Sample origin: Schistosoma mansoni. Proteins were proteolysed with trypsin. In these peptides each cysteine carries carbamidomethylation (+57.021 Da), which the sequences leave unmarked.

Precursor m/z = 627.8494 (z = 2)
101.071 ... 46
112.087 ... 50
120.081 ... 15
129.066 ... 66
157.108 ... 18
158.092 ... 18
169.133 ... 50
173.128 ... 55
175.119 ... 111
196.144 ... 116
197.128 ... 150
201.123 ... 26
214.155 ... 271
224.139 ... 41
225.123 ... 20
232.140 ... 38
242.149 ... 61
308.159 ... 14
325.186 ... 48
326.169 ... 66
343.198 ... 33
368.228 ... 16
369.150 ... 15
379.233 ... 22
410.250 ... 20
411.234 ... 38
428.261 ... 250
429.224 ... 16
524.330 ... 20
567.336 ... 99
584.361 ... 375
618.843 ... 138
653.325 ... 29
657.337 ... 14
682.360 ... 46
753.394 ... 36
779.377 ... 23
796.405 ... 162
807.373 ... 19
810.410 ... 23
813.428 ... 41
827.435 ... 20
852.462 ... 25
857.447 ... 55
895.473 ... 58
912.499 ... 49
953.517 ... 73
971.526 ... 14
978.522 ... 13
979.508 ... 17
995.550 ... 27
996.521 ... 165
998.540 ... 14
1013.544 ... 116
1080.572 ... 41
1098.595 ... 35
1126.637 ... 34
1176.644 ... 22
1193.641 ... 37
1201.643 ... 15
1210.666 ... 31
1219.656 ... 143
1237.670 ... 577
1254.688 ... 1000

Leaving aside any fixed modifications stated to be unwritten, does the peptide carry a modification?
Negative.

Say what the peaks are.
* 175.119 = y1 +R
* 232.140 = y2 +G
* 428.261 = y4 +PV
* 584.361 = y5 +R
* 813.428 = y7 +ND
* 912.499 = y8 +V
* 1013.544 = y9 +T
* 1126.637 = y10 +I
* 242.149 = b2 +QI
* 343.198 = b3 +T
* 827.435 = b7
* 1080.572 = b10 +PVG
* 157.108 = y1-H2O
* 158.092 = y1-NH3
* 410.250 = y4-H2O
* 411.234 = y4-NH3
* 567.336 = y5-NH3
* 682.360 = y6-NH3
* 796.405 = y7-NH3
* 895.473 = y8-NH3
* 996.521 = y9-NH3
* 224.139 = b2-H2O
* 225.123 = b2-NH3
* 325.186 = b3-H2O
* 326.169 = b3-NH3
* 653.325 = b6-H2O
* 810.410 = b7-NH3
* 101.071 = a1
* 214.155 = a2
* 618.843 = precursor-H2O^2
* 1254.688 = precursor
* 169.133 = internal PV-CO
* 173.128 = internal TV-CO
* 197.128 = internal PV
* 201.123 = internal TV
* 112.087 = Imm-R-NH3

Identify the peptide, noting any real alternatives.
QITVNDRPVGR (99%)

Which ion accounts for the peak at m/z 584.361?
m/z: 584.361 | Ion: y5 | Description: the last 5 residues (RPVGR), charge 1+

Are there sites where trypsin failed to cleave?
No missed cleavages.